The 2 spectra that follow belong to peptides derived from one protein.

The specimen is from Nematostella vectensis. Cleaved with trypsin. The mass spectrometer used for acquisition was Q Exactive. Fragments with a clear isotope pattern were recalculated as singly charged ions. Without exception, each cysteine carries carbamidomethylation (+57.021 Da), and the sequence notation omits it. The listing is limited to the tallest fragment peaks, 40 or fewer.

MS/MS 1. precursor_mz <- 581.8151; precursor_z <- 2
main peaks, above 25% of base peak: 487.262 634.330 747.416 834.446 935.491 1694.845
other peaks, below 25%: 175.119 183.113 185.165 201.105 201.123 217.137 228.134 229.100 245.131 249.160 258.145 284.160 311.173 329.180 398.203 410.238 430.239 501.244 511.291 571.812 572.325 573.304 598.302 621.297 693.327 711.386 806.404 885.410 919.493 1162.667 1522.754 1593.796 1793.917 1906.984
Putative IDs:
1. AGVTSIFGPGTR [99%]
Matched peaks:
ion	m/z
y1	175.119
VT-H2O internal	183.113
VT internal	201.123
b3	228.134
GVT internal	258.145
b4-H2O	311.173
b4	329.180
b5-H2O	398.203
y4	430.239
y5	487.262
b6-H2O	511.291
p-NH3²⁺	573.304
y6	634.330
y7	747.416
y8	834.446
y9	935.491

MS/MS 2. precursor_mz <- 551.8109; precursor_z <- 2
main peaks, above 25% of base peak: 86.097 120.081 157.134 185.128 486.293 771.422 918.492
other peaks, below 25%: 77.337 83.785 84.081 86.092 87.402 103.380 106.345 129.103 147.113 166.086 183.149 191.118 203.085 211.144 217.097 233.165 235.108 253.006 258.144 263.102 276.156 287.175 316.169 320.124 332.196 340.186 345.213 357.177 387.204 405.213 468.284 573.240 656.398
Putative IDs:
1. ALFDGIPLEK [99%]
Matched peaks:
ion	m/z
imm(K-NH3)	84.081
imm(L/I)	86.097
imm(F)	120.081
y1-H2O	129.103
y1	147.113
a2	157.134
IP-CO internal	183.149
b2	185.128
IP internal	211.144
FD-CO internal	235.108
y2-H2O	258.144
FD internal	263.102
y2	276.156
FDG internal	320.124
b3	332.196
PLE internal	340.186
y4-H2O	468.284
y4	486.293
y6	656.398
y7	771.422
y8	918.492

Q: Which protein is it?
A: methylmalonyl-CoA mutase (NEMVEDRAFT_v1g238314, A7RHJ6).

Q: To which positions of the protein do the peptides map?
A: ALFDGIPLEK (167-176), AGVTSIFGPGTR (763-774).

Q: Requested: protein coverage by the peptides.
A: Sequence coverage: 22/800 residues, 3%.